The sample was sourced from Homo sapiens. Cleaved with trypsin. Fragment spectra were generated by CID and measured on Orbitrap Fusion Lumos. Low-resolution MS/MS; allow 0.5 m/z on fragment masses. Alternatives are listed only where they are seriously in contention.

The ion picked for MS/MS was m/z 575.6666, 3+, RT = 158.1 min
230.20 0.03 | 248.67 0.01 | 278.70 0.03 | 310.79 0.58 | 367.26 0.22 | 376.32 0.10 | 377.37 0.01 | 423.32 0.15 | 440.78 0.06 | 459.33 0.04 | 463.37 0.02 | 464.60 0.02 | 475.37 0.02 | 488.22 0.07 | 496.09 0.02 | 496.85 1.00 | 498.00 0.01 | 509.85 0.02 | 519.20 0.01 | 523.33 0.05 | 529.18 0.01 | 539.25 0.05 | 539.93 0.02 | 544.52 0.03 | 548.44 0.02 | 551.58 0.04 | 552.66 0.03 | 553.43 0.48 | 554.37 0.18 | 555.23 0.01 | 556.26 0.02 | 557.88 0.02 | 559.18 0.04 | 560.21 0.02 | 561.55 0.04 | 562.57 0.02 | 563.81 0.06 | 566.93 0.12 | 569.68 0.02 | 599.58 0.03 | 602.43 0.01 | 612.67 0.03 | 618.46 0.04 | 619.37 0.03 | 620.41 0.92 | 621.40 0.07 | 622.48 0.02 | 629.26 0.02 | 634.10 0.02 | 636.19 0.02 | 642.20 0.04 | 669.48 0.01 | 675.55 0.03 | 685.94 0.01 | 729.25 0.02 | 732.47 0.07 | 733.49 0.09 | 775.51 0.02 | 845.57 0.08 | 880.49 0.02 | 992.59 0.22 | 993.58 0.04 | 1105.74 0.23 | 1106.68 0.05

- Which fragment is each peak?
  {"y1": 376.32, "y2": 523.33, "y3": 620.41, "y3++": 310.79, "y4": 733.49, "y4++": 367.26, "y5": 880.49, "y5++": 440.78, "b3": 618.46, "b4": 732.47, "b5": 845.57, "b5++": 423.32, "b6": 992.59, "b6++": 496.85, "b7": 1105.74, "b7++": 553.43, "b7-H2O++": 544.52, "y1 isotope": 377.37, "y3 isotope": 621.40, "b7 isotope": 1106.68}

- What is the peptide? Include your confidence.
  - (tmt)-QFINLM(ox)LPM(ox)K(tmt) (0.99)